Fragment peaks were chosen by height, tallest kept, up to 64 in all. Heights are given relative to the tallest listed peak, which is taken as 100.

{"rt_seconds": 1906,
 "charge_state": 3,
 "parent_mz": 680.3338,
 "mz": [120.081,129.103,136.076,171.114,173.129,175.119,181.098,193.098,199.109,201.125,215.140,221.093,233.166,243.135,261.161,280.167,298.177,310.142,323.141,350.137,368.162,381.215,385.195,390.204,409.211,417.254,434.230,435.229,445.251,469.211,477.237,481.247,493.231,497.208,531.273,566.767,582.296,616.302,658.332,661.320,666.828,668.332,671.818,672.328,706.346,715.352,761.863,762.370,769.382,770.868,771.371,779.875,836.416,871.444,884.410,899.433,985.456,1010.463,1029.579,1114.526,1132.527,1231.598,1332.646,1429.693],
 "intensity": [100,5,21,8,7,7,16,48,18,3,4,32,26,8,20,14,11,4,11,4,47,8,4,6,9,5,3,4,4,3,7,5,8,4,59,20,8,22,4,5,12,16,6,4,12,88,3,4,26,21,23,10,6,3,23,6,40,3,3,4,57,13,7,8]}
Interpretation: GYFLEPTVFTDTHPQMR (0.99)
Mods: none
Elemental formula: C93H135N23O27S
Calculated monoisotopic mass: 2037.9618 Da
Backbone bonds with an ion: 14 of 16
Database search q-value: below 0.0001
Precursor neutral mass: 2037.980 Da
Peak assignments:
  175.119 y1 +R
  531.273 y4 +PQM
  668.332 y5 +H
  769.382 y6 +T
  385.195 y6^2
  884.410 y7 +D
  985.456 y8 +T
  493.231 y8^2
  1132.527 y9 +F
  566.767 y9^2
  1231.598 y10 +V
  616.302 y10^2
  1332.646 y11 +T
  666.828 y11^2
  1429.693 y12 +P
  715.352 y12^2
  779.875 y13^2 +E
  836.416 y14^2 +L
  661.320 y16^3 +YF
  221.093 b2 +GY
  368.162 b3 +F
  481.247 b4 +L
  1114.526 y9-H2O
  706.346 y12-H2O^2
  770.868 y13-H2O^2
  193.098 a2
  171.114 PT-CO internal
  173.129 TV-CO internal
  181.098 PT-H2O internal
  199.109 PT internal
  201.125 TV internal
  215.140 LE-CO internal
  233.166 FL-CO internal
  243.135 LE internal
  261.161 FL internal
  280.167 PTV-H2O internal
  298.177 PTV internal
  390.204 FLE internal
  120.081 imm. F
  136.076 imm. Y
  771.371 y13-H2O^2 iso1

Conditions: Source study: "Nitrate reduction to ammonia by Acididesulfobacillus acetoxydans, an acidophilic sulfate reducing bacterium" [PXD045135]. This sample is of Acididesulfobacillus acetoxydans origin. Conditions of this sample: strain: DSM 29876; material: cells; medium: anoxic basal medium with glycerol and yeast extract; time: mid-exponential phase; treatment: sulfate as electron acceptor (20 mM sulfate). enzyme=trypsin. Note that the data were acquired on Orbitrap Exploris 480 with HCD fragmentation.